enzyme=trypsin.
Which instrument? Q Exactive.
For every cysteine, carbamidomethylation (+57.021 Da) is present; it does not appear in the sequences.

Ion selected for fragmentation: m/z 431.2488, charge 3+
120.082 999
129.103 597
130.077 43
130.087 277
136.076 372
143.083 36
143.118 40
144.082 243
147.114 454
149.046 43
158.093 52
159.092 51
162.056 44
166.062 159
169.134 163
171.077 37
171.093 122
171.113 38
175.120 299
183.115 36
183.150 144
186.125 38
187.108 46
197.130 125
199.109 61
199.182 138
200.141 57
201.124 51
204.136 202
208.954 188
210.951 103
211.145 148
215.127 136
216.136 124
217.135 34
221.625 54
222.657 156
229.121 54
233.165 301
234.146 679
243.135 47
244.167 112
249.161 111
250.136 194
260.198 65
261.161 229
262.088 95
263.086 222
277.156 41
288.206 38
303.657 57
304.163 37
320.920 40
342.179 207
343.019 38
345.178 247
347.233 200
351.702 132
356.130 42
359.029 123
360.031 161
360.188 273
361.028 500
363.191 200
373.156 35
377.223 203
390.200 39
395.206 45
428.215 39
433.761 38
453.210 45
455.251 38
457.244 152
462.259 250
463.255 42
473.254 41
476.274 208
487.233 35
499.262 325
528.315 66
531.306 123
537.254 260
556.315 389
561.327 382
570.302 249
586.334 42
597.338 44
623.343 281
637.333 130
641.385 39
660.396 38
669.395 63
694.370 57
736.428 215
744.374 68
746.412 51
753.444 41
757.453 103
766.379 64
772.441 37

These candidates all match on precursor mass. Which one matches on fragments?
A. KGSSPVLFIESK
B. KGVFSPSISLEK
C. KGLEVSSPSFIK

A, peptide KGSSPVLFIESK.

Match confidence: 99%
Marked peaks: {"120.08": "imm. F", "234.15": "y2+", "129.10": "y1-H2O+", "147.11": "y1+", "556.32": "b6+", "623.34": "y5+", "130.09": "y1-NH3+", "360.19": "b4+", "345.18": "y3-H2O+", "736.43": "y6+", "476.27": "y4+", "342.18": "b4-H2O+", "363.19": "y3+", "457.24": "b5+", "216.14": "y2-H2O+", "528.32": "a6+", "669.40": "b7+", "303.66": "y5-NH3++", "229.12": "b5++", "186.13": "b2+"}